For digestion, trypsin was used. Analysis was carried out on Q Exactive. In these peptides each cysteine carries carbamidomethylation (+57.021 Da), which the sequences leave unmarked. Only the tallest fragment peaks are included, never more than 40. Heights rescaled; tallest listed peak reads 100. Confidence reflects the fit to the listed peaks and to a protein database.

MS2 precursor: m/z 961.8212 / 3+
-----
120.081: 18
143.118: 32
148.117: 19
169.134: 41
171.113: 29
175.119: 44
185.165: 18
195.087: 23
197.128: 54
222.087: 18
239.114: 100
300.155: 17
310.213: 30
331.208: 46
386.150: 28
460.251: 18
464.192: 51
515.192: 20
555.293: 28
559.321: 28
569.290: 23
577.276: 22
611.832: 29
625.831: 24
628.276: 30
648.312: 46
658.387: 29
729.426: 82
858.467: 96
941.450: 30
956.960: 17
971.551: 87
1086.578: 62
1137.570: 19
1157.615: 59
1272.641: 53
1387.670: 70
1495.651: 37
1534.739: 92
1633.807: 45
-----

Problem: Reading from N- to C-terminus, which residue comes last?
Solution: Arginine, i.e. R.

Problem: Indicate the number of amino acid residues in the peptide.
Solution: Residues: 27.

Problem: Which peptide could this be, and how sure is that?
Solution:
* THM(+15.99)ELGGKAPVIVFDDADIEAVVEGVR	0.99

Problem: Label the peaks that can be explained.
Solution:
239.114	b(2)+
858.467	y(8)+
1534.739	y(14)+
971.551	y(9)+
729.426	y(7)+
1387.670	y(13)+
1086.578	y(10)+
1157.615	y(11)+
197.128	int PV
1272.641	y(12)+
331.208	y(3)+
1633.807	y(15)+
175.119	y(1)+
169.134	int PV-CO
143.118	int LG-CO
628.276	b(5)+
941.450	b(9)+
310.213	int PVI
658.387	y(6)+
171.113	int LG
559.321	y(5)+
386.150	b(3)+
625.831	b(12)++
569.290	b(11)++
515.192	b(4)+
1137.570	b(11)+
460.251	y(4)+
120.081	imm. F
956.960	b(18)++
300.155	int ELG

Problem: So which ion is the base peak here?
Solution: The peak at m/z 239.114 comes from b(2)+, that is, the first 2 residues (TH), charge 1+.

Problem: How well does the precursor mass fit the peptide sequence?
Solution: Theoretical m/z 961.8234; mass error -2.3 ppm.

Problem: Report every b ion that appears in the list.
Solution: b2, b3, b4, b5, b9, b11, b12 and b18.